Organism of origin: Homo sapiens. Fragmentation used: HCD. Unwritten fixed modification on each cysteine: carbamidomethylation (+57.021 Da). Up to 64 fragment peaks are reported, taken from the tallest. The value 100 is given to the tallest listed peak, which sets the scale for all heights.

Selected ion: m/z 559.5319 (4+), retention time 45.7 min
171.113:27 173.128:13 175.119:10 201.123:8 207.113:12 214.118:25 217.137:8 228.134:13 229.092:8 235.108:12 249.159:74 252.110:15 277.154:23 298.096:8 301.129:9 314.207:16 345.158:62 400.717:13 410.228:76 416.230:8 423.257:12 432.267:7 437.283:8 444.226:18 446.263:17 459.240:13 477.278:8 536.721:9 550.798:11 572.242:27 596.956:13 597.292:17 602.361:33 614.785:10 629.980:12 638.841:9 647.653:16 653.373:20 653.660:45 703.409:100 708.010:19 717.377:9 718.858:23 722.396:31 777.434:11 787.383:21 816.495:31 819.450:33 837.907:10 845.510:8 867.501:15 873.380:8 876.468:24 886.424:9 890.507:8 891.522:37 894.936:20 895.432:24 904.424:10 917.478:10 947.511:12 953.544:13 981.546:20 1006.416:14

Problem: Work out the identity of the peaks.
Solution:
175.12 → y(1)
602.36 → y(6)
703.41 → y(7)
816.50 → y(8)
953.54 → y(9)
477.28 → y(9)^2
638.84 → y(12)^2
718.86 → y(13)^2
787.38 → y(14)^2
837.91 → y(15)^2
894.94 → y(16)^2
596.96 → y(16)^3
629.98 → y(17)^3
653.66 → y(18)^3
708.01 → y(19)^3
277.15 → b(2)
886.42 → y(16)-NH3^2
249.16 → a(2)
597.29 → y(16)^3 isotope
895.43 → y(16)^2 isotope

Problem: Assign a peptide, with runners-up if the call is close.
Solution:
1. LYAVNTHCHADHITGSGLLR: confident, 99%

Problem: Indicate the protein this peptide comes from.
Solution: Persulfide dioxygenase ETHE1, mitochondrial (ETHE1, O95571), residues 73 to 92.

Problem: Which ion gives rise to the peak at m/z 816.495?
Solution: The ion y(8) gives the peak at m/z 816.495; it corresponds to the last 8 residues (ITGSGLLR), charge 1+.